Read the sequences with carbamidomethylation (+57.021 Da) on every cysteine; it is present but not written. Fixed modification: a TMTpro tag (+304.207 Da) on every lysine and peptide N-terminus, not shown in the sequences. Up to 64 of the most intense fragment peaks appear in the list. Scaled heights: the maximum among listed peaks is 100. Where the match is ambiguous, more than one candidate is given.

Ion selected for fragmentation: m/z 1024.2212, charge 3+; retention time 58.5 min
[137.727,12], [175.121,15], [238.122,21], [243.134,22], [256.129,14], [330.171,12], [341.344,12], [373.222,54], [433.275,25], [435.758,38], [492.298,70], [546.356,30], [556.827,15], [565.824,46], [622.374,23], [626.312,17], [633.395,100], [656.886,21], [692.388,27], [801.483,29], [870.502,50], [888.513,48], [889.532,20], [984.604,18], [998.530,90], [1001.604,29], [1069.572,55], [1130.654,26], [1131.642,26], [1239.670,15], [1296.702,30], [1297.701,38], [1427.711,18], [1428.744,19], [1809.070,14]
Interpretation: QISPASIELSALEMGGLAPSQALEPTR - 0.99
Modifications: only the fixed ones
Error: +2.5 ppm
Share of listed intensity explained: 66%
Bond coverage: 14 of 26
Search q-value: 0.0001
Protein match: Glutamate receptor ionotropic, delta-1 (Grid1, Q61627)
Position in protein: 892-918
Taxon: Mus musculus
Observed mass: 3069.642 Da
Residues the ladder does not order: P4-A5, L9-E13, G16-L17, P19-E24, P25-T26
Fragment ions:
- 175.121: y1 +R
- 373.222: y3 +PT
- 998.530: y9
- 1069.572: y10 +A
- 1239.670: y12 +GL
- 1296.702: y13 +G
- 1427.711: y14 +M
- 433.275: b1 +Q
- 546.356: b2 +I
- 633.395: b3 +S
- 801.483: b5 +PA
- 888.513: b6 +S
- 1001.604: b7 +I
- 1130.654: b8 +E
- 870.502: b6-H2O
- 238.122: int SPA-H2O
- 243.134: int IE
- 256.129: int SPA
- 330.171: int SIE
- 1297.701: y13 isotope

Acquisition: The sample material stems from Mus musculus. The sample: material: medial prefrontal cortex. The enzyme used for digestion was trypsin. Spectra were acquired on Orbitrap Fusion Lumos.